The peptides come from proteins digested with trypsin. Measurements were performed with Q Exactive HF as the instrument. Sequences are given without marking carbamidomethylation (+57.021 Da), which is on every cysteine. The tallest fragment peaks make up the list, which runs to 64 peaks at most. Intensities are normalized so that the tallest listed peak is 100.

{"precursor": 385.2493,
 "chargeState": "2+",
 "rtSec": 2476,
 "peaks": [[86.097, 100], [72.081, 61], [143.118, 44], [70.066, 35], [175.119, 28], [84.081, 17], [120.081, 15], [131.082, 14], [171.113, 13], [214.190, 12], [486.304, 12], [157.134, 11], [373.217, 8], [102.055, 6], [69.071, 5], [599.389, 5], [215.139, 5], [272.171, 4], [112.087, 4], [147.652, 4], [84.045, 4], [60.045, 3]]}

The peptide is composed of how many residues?
7 amino acid residues.

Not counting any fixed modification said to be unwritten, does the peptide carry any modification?
No modifications to list.

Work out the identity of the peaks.
70.066: immonium P, 72.081: immonium V, 86.097: immonium L/I, 112.087: immonium R-NH3, 143.118: a2, 171.113: b2, 175.119: y1, 215.139: int. LT, 272.171: y2, 373.217: y3, 486.304: y4, 599.389: y5

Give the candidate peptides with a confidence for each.
AVILTPR (confidence 0.98)

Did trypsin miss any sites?
There are none.

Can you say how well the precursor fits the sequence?
Taking 385.2502 as the calculated m/z, the error equals -2.2 ppm.